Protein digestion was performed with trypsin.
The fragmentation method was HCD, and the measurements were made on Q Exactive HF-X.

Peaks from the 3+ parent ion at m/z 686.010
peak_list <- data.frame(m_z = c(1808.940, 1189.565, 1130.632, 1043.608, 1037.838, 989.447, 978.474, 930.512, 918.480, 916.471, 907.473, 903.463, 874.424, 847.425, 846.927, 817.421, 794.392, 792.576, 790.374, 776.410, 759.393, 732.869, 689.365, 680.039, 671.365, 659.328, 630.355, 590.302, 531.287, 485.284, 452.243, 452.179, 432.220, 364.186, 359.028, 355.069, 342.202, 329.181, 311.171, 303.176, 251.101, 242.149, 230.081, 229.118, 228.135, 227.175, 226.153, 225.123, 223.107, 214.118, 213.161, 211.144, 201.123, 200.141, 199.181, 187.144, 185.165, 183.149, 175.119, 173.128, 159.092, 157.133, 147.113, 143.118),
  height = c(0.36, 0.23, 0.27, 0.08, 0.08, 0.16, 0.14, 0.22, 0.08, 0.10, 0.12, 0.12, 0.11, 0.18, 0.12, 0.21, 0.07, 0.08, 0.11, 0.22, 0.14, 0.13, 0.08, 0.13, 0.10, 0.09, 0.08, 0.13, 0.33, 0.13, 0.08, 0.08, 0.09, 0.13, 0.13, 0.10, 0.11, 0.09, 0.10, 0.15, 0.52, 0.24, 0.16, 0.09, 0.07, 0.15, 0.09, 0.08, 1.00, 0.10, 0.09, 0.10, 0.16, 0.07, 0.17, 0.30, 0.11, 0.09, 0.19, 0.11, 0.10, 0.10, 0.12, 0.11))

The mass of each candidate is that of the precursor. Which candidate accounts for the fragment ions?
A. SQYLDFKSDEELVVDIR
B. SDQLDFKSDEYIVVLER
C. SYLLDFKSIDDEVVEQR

C - SYLLDFKSIDDEVVEQR. The b and y ions that match come to 1 for A, 1 for B and 16 for C.

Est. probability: 0.99
Fragment annotation:
y1 175.12
y2 303.18
y3 432.22
y4 531.29
y5 630.36
y6 759.39
y7 874.42
y8 989.45
y10 1189.57
y11(2+) 659.33
y12(2+) 732.87
y13(2+) 790.37
y14(2+) 846.93
y15(2+) 903.46
b2 251.10
b3 364.19
a2 223.11
internal LLD 342.20
y14(2+) isotope 847.43
Likely also present: LQSILNIGNFPR [z=2] - b2 242.15, b3 329.18, y5 590.30, y8 930.51, y10 1130.63